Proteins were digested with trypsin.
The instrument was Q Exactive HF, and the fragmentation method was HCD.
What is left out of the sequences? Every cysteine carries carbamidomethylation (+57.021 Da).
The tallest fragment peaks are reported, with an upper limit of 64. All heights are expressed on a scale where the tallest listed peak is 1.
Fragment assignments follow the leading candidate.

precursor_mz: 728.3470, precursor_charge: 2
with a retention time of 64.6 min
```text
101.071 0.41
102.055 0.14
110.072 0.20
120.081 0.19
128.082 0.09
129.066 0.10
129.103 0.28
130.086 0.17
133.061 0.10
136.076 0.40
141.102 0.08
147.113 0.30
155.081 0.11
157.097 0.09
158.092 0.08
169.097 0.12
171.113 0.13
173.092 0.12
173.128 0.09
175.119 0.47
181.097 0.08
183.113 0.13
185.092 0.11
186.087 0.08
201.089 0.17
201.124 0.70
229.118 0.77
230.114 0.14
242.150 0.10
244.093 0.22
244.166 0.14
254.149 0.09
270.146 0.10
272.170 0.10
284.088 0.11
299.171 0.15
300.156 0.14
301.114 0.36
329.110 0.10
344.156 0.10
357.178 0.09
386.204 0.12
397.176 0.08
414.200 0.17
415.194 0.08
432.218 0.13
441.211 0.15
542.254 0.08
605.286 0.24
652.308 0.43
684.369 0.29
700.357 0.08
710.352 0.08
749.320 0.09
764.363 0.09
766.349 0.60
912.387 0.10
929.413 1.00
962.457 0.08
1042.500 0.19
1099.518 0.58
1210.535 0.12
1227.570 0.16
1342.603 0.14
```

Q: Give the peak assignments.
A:
y1 +R	175.119
y3 +QE	432.218
y5 +GY	652.308
y6 +N	766.349
y7 +Y	929.413
y8 +L	1042.500
y9 +G	1099.518
y10 +Q	1227.570
y11 +D	1342.603
b2 +ID	229.118
b3 +Q	357.178
b4 +G	414.200
y1-NH3	158.092
y3-NH3	415.194
y6-NH3	749.320
y7-NH3	912.387
y10-H2O^2	605.286
b4-NH3	397.176
a2	201.124
a4	386.204
GL internal	171.113
QG internal	186.087
DQ internal	244.093
QGL internal	299.171
DQG internal	301.114
imm(Q)	101.071
imm(E)	102.055
imm(Y)	136.076

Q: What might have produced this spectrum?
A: IDQGLYNGYQER
Chance of being right: 99%
Other contenders: nothing close

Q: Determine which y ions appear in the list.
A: y1, y3, y5, y6, y7, y8, y9, y10 and y11.

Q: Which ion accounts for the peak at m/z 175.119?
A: m/z 175.119: y1, the last residue (R), charge 1+.

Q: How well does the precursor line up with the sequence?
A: Since the calculated m/z is 728.3468, the error works out to +0.3 ppm.

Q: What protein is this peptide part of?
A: ATP synthase F(0) complex subunit B2, mitochondrial (asb-2, Q19126, Caenorhabditis elegans), residues 173 to 184.